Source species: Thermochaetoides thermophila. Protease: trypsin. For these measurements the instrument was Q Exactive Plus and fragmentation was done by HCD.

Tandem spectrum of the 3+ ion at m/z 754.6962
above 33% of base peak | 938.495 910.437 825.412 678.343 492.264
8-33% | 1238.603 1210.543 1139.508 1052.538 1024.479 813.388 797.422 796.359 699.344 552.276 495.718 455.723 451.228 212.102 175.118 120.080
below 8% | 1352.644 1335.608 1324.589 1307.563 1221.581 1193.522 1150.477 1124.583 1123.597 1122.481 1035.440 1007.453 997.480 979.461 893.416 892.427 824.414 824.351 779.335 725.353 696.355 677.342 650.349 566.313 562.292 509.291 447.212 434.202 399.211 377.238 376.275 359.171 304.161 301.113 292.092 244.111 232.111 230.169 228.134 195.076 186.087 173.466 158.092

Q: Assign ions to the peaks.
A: 120.080 imm F | 158.092 y1-17 | 175.118 y1 | 186.087 int. NA | 212.102 int. NP | 228.134 int. LN | 230.169 tag ion | 301.113 int. NAD | 304.161 y2 | 359.171 int. PNF | 377.238 b1 | 434.202 y3-17 | 447.212 y7-17^2 | 451.228 y3 | 455.723 y7^2 | 492.264 b2 | 552.276 y4 | 650.349 a3 | 678.343 b3 | 699.344 y5 | 796.359 y6-17 | 797.422 a4 | 813.388 y6 | 825.412 b4 | 892.427 y7-18 | 893.416 y7-17 | 910.437 y7 | 938.495 b5 | 1007.453 y8-17 | 1024.479 y8 | 1052.538 b6 | 1122.481 y9-17 | 1139.508 y9 | 1193.522 y10-17 | 1210.543 y10 | 1221.581 b8-17 | 1238.603 b8 | 1307.563 y11-17 | 1324.589 y11 | 1335.608 b9-17 | 1352.644 b9

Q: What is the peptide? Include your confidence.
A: [TMT6plex]-FDWFLNADNPNFTFER
Reliability: 0.99

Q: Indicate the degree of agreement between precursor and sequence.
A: Referenced to the computed m/z of 754.6988, the error is -3.4 ppm.

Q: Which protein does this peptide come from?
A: Cellulase (CTHT_0045500, G0S9D9, Chaetomium thermophilum), residues 191 to 206.

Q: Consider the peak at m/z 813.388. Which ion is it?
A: The signal at m/z 813.388 corresponds to y6, namely the last 6 residues (NFTFER), charge 1+.